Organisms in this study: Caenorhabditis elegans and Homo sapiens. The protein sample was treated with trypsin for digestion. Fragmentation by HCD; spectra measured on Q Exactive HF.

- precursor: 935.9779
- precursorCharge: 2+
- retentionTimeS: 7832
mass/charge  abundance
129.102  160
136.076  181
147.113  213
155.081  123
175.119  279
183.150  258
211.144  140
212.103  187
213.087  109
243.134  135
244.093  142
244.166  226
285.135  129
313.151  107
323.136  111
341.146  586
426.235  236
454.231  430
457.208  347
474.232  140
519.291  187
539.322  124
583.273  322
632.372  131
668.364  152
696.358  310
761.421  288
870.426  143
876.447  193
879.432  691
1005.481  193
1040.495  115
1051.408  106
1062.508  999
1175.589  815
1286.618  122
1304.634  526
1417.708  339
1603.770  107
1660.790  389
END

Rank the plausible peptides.
LPGGELELGEDEISGVTR - near certain, 99%

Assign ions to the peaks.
{"175.119": "y1", "519.291": "y5", "632.372": "y6", "761.421": "y7", "876.447": "y8", "1005.481": "y9", "1062.508": "y10", "1175.589": "y11", "1304.634": "y12", "1417.708": "y13", "1603.770": "y15", "1660.790": "y16", "879.432": "y17 2+", "211.144": "b2", "454.231": "b5", "696.358": "b7", "1286.618": "y12-H2O", "870.426": "y17-H2O 2+", "183.150": "a2", "426.235": "a5", "668.364": "a7", "155.081": "internal PG", "212.103": "internal PGG", "243.134": "internal EL", "244.093": "internal GGE", "341.146": "internal PGGE", "583.273": "internal PGGELE"}

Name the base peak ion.
mz=1062.508; ion=y10; description=the last 10 residues (GEDEISGVTR), charge 1+

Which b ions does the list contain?
b2, b5 and b7.